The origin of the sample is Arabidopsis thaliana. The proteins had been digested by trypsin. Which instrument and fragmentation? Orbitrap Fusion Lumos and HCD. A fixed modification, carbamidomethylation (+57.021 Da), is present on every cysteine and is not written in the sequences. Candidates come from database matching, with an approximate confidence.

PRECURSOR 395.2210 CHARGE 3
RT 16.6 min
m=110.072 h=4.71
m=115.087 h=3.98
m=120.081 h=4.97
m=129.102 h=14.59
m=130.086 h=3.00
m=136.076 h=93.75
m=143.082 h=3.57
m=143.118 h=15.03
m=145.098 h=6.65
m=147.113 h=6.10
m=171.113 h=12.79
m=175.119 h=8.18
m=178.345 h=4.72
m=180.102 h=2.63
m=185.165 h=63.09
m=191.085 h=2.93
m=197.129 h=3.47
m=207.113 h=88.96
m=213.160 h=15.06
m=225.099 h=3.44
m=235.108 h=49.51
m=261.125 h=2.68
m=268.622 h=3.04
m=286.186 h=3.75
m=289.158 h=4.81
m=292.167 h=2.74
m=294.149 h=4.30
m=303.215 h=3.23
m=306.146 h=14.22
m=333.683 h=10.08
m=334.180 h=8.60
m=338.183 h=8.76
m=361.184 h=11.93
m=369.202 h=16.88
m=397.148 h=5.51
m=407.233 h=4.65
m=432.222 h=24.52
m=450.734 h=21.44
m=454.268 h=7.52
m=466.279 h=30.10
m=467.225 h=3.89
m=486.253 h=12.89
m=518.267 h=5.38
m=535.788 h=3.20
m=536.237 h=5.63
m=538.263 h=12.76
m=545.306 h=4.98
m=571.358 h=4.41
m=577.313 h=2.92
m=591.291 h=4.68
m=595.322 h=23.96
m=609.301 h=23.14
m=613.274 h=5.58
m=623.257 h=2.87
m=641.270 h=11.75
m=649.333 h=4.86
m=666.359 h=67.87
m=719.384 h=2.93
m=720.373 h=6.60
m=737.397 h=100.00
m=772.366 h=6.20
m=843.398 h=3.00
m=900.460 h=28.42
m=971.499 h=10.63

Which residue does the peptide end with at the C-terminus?
Lysine, K.

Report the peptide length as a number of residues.
It contains 10 residues.

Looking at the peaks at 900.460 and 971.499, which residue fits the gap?
For a gap of 71.039, the match is alanine (A), with residue mass 71.037.

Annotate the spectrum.
  147.11 y_1
  303.22 y_2
  466.28 y_3
  595.32 y_4
  666.36 y_5
  333.68 y_5++
  737.40 y_6
  369.20 y_6++
  900.46 y_7
  450.73 y_7++
  971.50 y_8
  486.25 y_8++
  535.79 y_9++
  213.16 b_2
  129.10 y_1-H2O
  130.09 y_1-NH3
  286.19 y_2-NH3
  577.31 y_4-H2O
  289.16 y_4-H2O++
  649.33 y_5-NH3
  719.38 y_6-H2O
  720.37 y_6-NH3
  185.17 a_2
  115.09 internal AA-CO
  143.08 internal AA
  143.12 internal VA-CO
  171.11 internal VA
  207.11 internal AY-CO
  235.11 internal AY
  306.15 internal AYA
  136.08 Y immonium

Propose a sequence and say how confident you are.
IVAYAAEYRK
Confidence: very high
Could also be: none
Further peaks fit a co-eluting peptide: SHDGPFIAGER [z=3] - y_1 175.12, b_2 225.10, y_3 361.18, b_4 397.15, y_4 432.22, y_5 545.31, b_6 641.27